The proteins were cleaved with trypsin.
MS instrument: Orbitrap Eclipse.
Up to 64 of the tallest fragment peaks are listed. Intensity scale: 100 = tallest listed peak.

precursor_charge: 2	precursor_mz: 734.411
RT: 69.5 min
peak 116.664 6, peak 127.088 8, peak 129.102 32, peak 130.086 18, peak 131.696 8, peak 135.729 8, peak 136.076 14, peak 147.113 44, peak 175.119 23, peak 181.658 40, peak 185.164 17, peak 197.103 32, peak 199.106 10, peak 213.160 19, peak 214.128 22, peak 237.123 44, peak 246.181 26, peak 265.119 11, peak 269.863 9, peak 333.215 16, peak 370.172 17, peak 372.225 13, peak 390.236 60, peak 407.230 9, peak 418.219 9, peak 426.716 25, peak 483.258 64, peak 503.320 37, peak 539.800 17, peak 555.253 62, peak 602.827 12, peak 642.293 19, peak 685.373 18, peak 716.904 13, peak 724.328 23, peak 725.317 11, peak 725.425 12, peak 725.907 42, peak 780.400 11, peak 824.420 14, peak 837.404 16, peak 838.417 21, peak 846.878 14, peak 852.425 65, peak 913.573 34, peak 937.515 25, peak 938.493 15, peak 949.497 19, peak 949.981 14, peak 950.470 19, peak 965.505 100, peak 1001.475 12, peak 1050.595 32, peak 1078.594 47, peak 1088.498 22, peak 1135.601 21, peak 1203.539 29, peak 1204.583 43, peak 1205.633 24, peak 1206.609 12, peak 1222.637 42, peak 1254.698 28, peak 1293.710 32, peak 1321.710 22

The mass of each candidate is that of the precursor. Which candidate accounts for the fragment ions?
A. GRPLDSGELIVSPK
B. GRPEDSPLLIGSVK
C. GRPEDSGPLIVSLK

Answer: B, GRPEDSPLLIGSVK.

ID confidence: 0.99
What each peak is: 129.102 is y1-H2O | 130.086 is y1-NH3 | 147.113 is y1 | 197.103 is b2-NH3 | 214.128 is b2 | 246.181 is y2 | 333.215 is y3 | 370.172 is b7 2+ | 372.225 is y4-H2O | 390.236 is y4 | 426.716 is b8 2+ | 483.258 is b9 2+ | 503.320 is y5 | 539.800 is b10 2+ | 555.253 is b5 | 602.827 is b12-H2O 2+ | 642.293 is b6 | 725.907 is prec-NH3 2+ | 852.425 is b8 | 913.573 is y9 | 937.515 is a9 | 965.505 is b9 | 1050.595 is a10 | 1078.594 is b10 | 1135.601 is b11 | 1205.633 is b12-NH3 | 1222.637 is b12 | 1254.698 is y12 | 1293.710 is a13 | 1321.710 is b13